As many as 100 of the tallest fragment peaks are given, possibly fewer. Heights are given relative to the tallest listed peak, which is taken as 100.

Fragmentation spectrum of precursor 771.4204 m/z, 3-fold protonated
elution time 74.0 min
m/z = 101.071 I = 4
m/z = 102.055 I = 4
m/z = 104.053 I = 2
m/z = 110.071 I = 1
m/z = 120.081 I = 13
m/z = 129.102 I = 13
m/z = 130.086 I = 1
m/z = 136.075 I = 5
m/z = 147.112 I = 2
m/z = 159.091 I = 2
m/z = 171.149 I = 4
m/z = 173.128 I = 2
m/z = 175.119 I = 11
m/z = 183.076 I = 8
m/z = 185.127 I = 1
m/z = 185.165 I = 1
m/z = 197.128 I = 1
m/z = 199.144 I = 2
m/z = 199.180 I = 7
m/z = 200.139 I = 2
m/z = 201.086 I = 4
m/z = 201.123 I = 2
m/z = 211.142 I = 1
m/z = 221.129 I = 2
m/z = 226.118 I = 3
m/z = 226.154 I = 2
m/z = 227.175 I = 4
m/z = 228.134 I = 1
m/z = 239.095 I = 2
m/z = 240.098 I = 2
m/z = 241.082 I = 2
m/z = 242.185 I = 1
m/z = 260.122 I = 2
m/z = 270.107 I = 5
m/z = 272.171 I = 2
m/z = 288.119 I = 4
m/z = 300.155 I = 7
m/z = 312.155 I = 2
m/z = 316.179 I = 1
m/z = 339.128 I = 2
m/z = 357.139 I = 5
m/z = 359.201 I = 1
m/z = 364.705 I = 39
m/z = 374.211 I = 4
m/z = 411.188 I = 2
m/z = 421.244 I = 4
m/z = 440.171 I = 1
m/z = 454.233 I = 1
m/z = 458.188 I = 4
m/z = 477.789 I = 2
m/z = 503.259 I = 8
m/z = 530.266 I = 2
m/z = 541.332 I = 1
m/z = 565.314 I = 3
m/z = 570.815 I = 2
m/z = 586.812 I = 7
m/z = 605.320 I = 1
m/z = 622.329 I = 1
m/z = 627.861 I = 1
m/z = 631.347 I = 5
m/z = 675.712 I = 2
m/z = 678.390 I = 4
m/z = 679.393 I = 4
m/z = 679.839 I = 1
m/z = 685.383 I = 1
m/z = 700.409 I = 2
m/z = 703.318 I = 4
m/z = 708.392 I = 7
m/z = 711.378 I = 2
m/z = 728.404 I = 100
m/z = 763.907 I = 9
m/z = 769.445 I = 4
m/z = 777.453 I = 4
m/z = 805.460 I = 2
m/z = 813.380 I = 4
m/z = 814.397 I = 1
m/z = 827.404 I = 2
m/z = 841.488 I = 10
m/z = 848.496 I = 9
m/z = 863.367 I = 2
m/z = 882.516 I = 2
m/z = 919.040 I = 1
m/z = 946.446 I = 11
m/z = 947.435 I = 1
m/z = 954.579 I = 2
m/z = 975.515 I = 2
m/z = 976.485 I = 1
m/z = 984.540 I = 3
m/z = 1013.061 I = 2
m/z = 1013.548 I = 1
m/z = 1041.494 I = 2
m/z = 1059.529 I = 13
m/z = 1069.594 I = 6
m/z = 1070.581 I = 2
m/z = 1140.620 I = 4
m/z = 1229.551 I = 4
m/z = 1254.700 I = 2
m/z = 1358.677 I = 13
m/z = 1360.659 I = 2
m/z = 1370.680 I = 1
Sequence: [Acetyl]-SASSTNLKDILADLIPKEQAR
Confidence: 0.99
PTMs: acetylation on the N-terminus
Formula: C99H170N28O35
Theoretical neutral mass: 2311.2383 Da
Error: +0.4 ppm
Explained intensity: 68%
Cleavages seen: 15 of 20
From protein: Citrate synthase, mitochondrial (CS, O75390)
Taxon: Homo sapiens
Measured neutral mass: 2311.239 Da
Ion assignments:
ion	m/z
y_1	175.12
y_3	374.21
y_4	503.26
y_5	631.35
y_5++	316.18
y_6	728.40
y_6++	364.71
y_7	841.49
y_7++	421.24
y_8	954.58
y_8++	477.79
y_9	1069.59
y_10	1140.62
y_10++	570.82
y_14++	805.46
y_16++	919.04
y_18++	1013.06
y_18+++	675.71
b_2	201.09
b_3	288.12
b_7	703.32
b_9	946.45
b_10	1059.53
b_10++	530.27
b_11++	586.81
b_12++	622.33
b_13	1358.68
b_13++	679.84
y_6-NH3	711.38
b_2-H2O	183.08
b_3-H2O	270.11
b_4-H2O	357.14
b_5-H2O	458.19
b_8-NH3	814.40
a_1	102.06
a_3	260.12
internal LA	185.13
internal IL-CO	199.18
internal NL-CO	200.14
internal IP	211.14
internal PK	226.15
internal IL	227.18
internal NL	228.13
internal LK	242.19
internal LAD	300.16
imm(Q)	101.07

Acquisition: The sample originates from Homo sapiens. Sample details: material: ejaculated spermatozoa. Fragmentation method: HCD.